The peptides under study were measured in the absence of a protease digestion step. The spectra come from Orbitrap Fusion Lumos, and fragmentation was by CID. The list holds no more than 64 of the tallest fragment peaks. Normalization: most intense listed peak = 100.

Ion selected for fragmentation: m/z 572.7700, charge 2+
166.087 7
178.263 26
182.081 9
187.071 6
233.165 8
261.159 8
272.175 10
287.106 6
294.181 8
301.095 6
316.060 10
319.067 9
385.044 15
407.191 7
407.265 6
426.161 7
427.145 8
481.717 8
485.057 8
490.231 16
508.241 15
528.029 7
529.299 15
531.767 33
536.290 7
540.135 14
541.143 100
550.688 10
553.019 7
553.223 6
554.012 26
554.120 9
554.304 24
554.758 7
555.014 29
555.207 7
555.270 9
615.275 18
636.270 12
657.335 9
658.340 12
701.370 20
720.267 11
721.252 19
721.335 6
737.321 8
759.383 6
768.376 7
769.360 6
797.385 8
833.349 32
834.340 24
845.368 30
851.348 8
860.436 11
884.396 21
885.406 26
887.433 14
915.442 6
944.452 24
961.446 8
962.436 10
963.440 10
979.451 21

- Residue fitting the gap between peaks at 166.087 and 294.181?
  That is a gap of 128.094, so it matches lysine (K) (residue mass 128.095).

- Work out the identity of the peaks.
  y1 (166.09), y2 (294.18), y3 (407.27), y4 (554.30), y5 (701.37), y7 (887.43), b8 (979.45), b8++ (490.23), y4-H2O (536.29), y6-NH3++ (407.19), b4-H2O (426.16), b4-NH3 (427.15), b6-H2O (720.27), b6-NH3 (721.25), b7-H2O (833.35), b7-NH3 (834.34), b8-H2O (961.45), b8-NH3 (962.44), b8-NH3++ (481.72), b8-NH3 iso1 (963.44)

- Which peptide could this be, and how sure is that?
  1. QEGEFM(ox)LKF [99%]

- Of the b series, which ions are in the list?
  b8.

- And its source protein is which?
  Tripartite motif-containing protein 2 (TRIM2, Q9C040), residues 651 to 659.